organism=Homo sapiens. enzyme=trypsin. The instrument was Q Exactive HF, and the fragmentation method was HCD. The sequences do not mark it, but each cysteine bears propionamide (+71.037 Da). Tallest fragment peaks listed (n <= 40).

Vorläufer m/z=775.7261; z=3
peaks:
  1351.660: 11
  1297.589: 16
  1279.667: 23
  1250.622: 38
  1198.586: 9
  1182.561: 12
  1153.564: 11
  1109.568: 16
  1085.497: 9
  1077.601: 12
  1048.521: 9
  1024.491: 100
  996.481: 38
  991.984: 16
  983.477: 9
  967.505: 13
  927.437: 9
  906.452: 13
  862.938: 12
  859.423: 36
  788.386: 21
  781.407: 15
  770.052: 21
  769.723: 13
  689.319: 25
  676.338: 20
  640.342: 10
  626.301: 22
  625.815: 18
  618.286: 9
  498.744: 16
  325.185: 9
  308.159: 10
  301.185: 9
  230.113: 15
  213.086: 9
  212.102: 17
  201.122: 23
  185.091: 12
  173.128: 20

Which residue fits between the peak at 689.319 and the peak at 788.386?
The distance between the peaks is 99.067, which fits the residue mass of valine (V), 99.068.

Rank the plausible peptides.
{"QTIGNSCGTIGLIHAVANNQDK": "very strong"}

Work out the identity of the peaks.
b2-H2O at 212.102, b2-NH3 at 213.086, b2 at 230.113, b3-H2O at 325.185, y9++ at 498.744, y5 at 618.286, y12++ at 640.342, y6 at 689.319, parent-H2O+++ at 769.723, parent-NH3+++ at 770.052, y7 at 788.386, y8 at 859.423, y16++ at 862.938, y17++ at 906.452, y19-NH3++ at 983.477, y19++ at 991.984, y9 at 996.481, y20++ at 1048.521, b11-H2O at 1085.497, y10 at 1109.568, b12-H2O at 1198.586, y12 at 1279.667

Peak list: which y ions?
y5, y6, y7, y8, y9, y10, y12, y16, y17, y19 and y20.

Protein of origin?
Ubiquitin carboxyl-terminal hydrolase isozyme L1 (UCHL1, P09936), residues 84 to 105.

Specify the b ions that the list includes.
b2.